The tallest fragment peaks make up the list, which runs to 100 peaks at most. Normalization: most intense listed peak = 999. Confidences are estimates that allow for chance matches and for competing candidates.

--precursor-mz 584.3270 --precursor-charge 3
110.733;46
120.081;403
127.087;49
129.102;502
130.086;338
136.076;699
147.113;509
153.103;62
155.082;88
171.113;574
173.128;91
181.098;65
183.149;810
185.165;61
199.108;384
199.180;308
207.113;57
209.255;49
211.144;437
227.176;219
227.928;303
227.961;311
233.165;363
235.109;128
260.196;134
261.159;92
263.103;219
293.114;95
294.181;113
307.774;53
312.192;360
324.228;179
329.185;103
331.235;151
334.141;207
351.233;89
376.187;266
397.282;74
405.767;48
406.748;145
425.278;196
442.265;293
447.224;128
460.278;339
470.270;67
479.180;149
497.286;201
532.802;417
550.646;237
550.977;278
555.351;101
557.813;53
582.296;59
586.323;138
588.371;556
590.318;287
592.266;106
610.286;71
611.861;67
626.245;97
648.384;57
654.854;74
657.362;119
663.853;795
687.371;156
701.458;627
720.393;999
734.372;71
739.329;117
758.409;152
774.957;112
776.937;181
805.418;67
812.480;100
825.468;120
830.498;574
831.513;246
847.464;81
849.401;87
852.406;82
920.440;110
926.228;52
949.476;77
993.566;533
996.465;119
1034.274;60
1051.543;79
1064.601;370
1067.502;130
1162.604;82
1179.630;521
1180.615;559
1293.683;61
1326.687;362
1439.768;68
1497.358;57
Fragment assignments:
147.113	y1
260.196	y2
331.235	y3
460.278	y4
588.371	y5
701.458	y6
351.233	y6++
830.498	y7
993.566	y8
497.286	y8++
1064.601	y9
532.802	y9++
1179.630	y10
590.318	y10++
1326.687	y11
663.853	y11++
1439.768	y12
720.393	y12++
776.937	y13++
825.468	y14++
550.646	y14+++
199.108	b2
312.192	b3
425.278	b4
687.371	b6
758.409	b7
129.102	y1-H2O
130.086	y1-NH3
442.265	y4-H2O
812.480	y7-H2O
406.748	y7-H2O++
1162.604	y10-NH3
654.854	y11-H2O++
181.098	b2-H2O
294.181	b3-H2O
171.113	a2
397.282	a4
183.149	internal-PI-CO
199.180	internal-IL-CO
207.113	internal-AY-CO
211.144	internal-PI
227.176	internal-IL
233.165	internal-LF-CO
235.109	internal-AY
261.159	internal-LF
263.103	internal-FD
293.114	internal-YE
324.228	internal-PIL
329.185	internal-KEA
334.141	internal-FDA
376.187	internal-LFD
447.224	internal-LFDA
479.180	internal-DAYE
586.323	internal-PILFD
657.362	internal-PILFDA
120.081	immonium F
136.076	immonium Y
550.977	y14+++ iso1
Putative peptide: TPILFDAYEIKEAIK (very high)
PTMs: none
Molecular formula: C83H131N17O24
Explained intensity: 81%
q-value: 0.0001
Neutral mass: 1749.959 Da
Order not shown by the fragments: none

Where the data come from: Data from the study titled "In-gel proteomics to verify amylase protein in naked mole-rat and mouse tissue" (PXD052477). Organisms in this study: Mus musculus and Heterocephalus glaber. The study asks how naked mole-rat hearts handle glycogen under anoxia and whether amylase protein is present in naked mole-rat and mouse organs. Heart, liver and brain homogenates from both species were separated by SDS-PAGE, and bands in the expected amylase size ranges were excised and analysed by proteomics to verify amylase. Recorded for this sample: extract: in-gel tryptic digest. The proteins were cleaved with trypsin. MS instrument: Orbitrap Exploris 480 | fragmentation: HCD.